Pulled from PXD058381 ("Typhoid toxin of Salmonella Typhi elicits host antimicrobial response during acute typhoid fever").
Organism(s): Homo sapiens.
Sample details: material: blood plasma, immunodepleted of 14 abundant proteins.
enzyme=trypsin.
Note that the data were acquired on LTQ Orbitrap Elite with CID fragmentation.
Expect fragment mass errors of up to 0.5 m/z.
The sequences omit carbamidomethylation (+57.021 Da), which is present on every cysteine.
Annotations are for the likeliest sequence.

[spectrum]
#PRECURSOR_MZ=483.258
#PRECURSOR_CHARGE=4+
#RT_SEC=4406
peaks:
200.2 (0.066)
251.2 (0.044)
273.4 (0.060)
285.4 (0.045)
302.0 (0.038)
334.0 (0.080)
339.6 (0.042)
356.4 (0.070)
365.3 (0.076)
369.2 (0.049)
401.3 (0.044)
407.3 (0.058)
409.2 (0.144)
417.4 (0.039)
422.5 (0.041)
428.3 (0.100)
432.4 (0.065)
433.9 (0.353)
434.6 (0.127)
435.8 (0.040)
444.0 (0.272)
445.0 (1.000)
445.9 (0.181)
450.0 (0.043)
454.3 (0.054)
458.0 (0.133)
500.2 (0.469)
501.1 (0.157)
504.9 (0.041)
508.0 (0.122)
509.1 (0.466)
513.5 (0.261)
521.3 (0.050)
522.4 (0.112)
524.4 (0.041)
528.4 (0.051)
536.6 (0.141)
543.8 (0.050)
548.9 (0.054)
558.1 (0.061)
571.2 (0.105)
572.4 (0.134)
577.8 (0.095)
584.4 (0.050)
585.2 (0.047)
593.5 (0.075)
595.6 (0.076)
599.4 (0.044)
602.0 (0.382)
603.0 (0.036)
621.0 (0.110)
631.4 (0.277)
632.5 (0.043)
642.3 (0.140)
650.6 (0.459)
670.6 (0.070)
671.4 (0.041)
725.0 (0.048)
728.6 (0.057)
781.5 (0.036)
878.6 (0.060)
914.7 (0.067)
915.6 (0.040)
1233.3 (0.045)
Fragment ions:
y3 +HGR	369.2
y7^2	409.2
y8^2 +A	445.0
y9^2 +Q	509.1
y10^2 +W	602.0
y11^2 +P	650.6
y11^3	433.9
y15^3	577.8
b2 +AK	200.2
b6	631.4
b8 +PW	914.7
b8^2	458.0
b13^2	725.0
b16^2 +IHG	878.6
y9-H2O^2 or y9-NH3^2	500.2
b6 iso1	632.5
b8 iso1	915.6
Assignment: AKLGNFPWQAFTSIHGR
Conf.: 0.99
Theoretical neutral mass: 1929.0009 Da
Bonds covered: 9 of 16
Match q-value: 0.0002
Taxon: Homo sapiens